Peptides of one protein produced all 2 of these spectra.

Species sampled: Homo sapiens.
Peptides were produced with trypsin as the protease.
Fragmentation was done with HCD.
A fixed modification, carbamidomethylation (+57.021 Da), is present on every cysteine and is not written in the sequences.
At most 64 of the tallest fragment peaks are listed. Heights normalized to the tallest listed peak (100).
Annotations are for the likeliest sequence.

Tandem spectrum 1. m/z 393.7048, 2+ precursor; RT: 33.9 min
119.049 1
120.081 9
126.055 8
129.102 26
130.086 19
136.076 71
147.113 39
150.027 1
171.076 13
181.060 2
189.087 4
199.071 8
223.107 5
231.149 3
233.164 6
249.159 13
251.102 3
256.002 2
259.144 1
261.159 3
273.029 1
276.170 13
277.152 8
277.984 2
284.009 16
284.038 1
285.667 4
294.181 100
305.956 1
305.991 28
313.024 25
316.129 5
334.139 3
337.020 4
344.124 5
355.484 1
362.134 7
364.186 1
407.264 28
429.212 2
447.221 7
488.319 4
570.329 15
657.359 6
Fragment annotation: 147.113 (y1 +K) | 294.181 (y2 +F) | 407.264 (y3 +I) | 570.329 (y4 +Y) | 285.667 (y4^2) | 657.359 (y5 +S) | 129.102 (y1-H2O) | 130.086 (y1-NH3) | 276.170 (y2-H2O) | 277.152 (y2-NH3) | 199.071 (b2-H2O) | 362.134 (b3-H2O) | 189.087 (a2) | 223.107 (internal-SY-CO) | 233.164 (internal-IF-CO) | 251.102 (internal-SY) | 261.159 (internal-IF) | 364.186 (internal-SYI) | 120.081 (immonium F) | 136.076 (immonium Y)
Matches:
* ESYIFK [almost certain, 99%]

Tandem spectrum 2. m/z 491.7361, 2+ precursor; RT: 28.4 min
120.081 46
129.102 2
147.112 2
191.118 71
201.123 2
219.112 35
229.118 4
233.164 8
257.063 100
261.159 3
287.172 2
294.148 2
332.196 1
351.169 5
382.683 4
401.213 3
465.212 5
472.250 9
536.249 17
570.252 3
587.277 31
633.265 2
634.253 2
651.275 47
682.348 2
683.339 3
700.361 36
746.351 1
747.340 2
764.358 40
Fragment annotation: 147.112 (y1 +K) | 294.148 (y2 +M[Oxidation]) | 351.169 (y3 +G) | 465.212 (y4 +N) | 536.249 (y5 +A) | 651.275 (y6 +D) | 764.358 (y7 +I) | 382.683 (y7^2) | 219.112 (b2 +AF) | 332.196 (b3 +I) | 129.102 (y1-H2O) | 287.172 (y3-CH4SO) | 401.213 (y4-CH4SO) | 472.250 (y5-CH4SO) | 587.277 (y6-CH4SO) | 633.265 (y6-H2O) | 634.253 (y6-NH3) | 700.361 (y7-CH4SO) | 746.351 (y7-H2O) | 747.340 (y7-NH3) | 191.118 (a2) | 201.123 (internal-ID-CO) | 229.118 (internal-ID) | 233.164 (internal-FI-CO) | 261.159 (internal-FI) | 120.081 (immonium F)
Matches:
* AFIDANGM[Oxidation]K [almost certain, 99%]

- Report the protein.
  Cytosolic carboxypeptidase 1 (AGTPBP1, Q9UPW5).

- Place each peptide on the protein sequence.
  AFIDANGMK (288-296), ESYIFK (949-954).

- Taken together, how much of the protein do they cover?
  15 of 1226 residues; coverage 1%.